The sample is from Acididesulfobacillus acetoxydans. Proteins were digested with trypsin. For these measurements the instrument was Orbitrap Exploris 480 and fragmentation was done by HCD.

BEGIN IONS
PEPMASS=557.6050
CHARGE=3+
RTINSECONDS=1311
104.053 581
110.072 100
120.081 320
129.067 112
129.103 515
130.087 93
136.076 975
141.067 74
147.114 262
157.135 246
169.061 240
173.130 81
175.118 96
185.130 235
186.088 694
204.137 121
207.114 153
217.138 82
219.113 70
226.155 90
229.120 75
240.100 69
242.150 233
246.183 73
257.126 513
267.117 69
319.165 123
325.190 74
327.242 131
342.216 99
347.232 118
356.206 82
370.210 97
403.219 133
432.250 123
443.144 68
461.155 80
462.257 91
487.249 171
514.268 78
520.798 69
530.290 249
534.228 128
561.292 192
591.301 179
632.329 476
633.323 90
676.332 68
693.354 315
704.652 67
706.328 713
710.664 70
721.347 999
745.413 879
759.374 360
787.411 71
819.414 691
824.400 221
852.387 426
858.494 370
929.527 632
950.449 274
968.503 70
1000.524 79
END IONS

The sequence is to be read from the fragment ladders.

Precursor m/z 557.6050 at 3+ works out to 1669.793 Da neutral mass.

y ions read from the C-terminal end; the starting point is water plus a proton (19.018):
y1 147.114: +128.096 = K
y2 246.183: +99.069 = V
y3 347.232: +101.049 = T
y4 462.257: +115.025 = D
y5 591.301: +129.044 = E
y6 706.328: +115.027 = D
y7 819.414: +113.086 = L/I
y8 950.449: +131.035 = M
Between the last y ion and the whole peptide (MH+): 720.35 = a stretch that the mass alone does not identify

In the b series, reading runs from the N-terminus and begins at a proton (1.007):
b 356.206: +355.199 = a stretch that the mass alone does not identify
b 487.249: +131.043 = M
b 721.347: +234.098 = a gap (could be A + Y, or F + S, or H + P, in either order)
b 852.387: +131.040 = M

Putting the steps together: {355.199}M{234.098}MLDEDTVK. This is not a full sequence. L = Leu or Ile.

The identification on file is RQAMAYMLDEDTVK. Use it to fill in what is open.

The gap of 355.199 is RQA, calculated 355.197.
The gap of 234.098 is AY, calculated 234.100.
Its calculated mass is 1669.780 Da, and the precursor gives 1669.793.

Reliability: 0.99
Explained peaks:
mz,ion
104.053,M immonium
129.103,y1-H2O
130.087,y1-NH3
136.076,Y immonium
147.114,y1
246.183,y2
347.232,y3
356.206,b3
461.155,internal DEDT
462.257,y4
487.249,b4
591.301,y5
693.354,a6
706.328,y6
721.347,b6
819.414,y7
824.400,a7
852.387,b7
950.449,y8
Likely co-fragmented peptide: GQAIIAEIDGK (2+, m/z 557.81): b2 186.088, y2 204.137, b3 257.126, y3 319.165, b4 370.210, y4 432.250, y5 561.292, y6 632.329, y7 745.413, y8 858.494, b10 968.503